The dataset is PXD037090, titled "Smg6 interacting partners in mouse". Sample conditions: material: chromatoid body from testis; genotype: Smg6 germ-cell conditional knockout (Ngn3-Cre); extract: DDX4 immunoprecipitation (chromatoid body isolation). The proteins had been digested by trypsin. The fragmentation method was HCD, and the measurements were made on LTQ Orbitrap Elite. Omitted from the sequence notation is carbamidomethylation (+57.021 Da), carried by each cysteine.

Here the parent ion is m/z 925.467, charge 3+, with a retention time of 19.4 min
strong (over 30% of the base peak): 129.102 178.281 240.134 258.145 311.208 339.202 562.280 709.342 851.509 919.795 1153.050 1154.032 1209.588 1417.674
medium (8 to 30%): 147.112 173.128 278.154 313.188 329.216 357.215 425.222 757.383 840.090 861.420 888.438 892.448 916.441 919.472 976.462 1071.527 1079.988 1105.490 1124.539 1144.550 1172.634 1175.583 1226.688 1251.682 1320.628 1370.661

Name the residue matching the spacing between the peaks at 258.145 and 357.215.
They sit 99.070 apart, and that matches valine (V) (residue mass 99.068).

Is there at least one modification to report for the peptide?
No, none to report.

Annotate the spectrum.
147.112 -> y1 +K, 278.154 -> y2 +M, 425.222 -> y3 +F, 562.280 -> y4 +H, 861.420 -> y7 +AVE, 976.462 -> y8 +D, 1105.490 -> y9 +E, 1320.628 -> y11 +SK, 1417.674 -> y12 +P, 709.342 -> y12++, 1124.539 -> y19++, 1153.050 -> y20++ +G, 1209.588 -> y21++ +I, 892.448 -> y24+++ +GTV, 258.145 -> b3 +VGT, 357.215 -> b4 +V, 1226.688 -> b12, 1175.583 -> b22++, 1144.550 -> y20-NH3++, 240.134 -> b3-H2O, 339.202 -> b4-H2O, 129.102 -> a2, 329.216 -> a4, 919.472 -> p-H2O+++, 919.795 -> p-NH3+++, 313.188 -> internal PSK

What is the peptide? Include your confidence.
VGTVIGSNKLEQMPSKEDAVEHFMK
Probability correct: 99%